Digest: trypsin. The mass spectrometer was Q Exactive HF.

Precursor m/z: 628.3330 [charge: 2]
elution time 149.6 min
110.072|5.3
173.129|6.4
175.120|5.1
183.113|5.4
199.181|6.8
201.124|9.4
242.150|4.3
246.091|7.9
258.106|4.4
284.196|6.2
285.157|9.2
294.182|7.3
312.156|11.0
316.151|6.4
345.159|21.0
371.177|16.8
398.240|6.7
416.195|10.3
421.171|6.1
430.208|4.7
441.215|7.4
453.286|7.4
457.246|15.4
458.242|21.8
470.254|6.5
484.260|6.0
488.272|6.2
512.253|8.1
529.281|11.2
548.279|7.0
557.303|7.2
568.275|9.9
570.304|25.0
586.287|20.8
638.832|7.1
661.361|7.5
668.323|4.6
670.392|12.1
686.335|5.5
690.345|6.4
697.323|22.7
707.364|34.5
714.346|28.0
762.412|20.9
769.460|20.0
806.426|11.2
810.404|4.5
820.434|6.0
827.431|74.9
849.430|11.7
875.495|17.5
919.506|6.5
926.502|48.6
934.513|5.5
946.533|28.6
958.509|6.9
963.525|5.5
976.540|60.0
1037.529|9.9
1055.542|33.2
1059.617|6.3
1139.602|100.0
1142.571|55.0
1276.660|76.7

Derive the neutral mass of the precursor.
1254.651 Da = 2 × (m/z − 1.00728).

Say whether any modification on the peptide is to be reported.
None.

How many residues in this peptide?
A total of 10 residues.

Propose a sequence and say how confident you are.
LSEVLQEYFK
How sure: almost certain, 99%

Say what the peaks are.
294.182,y2+
457.246,y3+
586.287,y4+
714.346,y5+
827.431,y6+
926.502,y7+
1055.542,y8+
1142.571,y9+
201.124,b2+
568.275,y4-H2O+
697.323,y5-NH3+
810.404,y6-NH3+
1037.529,y8-H2O+
183.113,b2-H2O+
312.156,b3-H2O+
173.129,a2+
316.151,internal SEV
421.171,internal QEY
Probably co-isolated: LLAGLHHYGLVHTFFR/3 at m/z 627.68, with y1+ 175.120, y4+ 570.304, y5+ 707.364, y8+ 976.540, y9+ 1139.602, y10+ 1276.660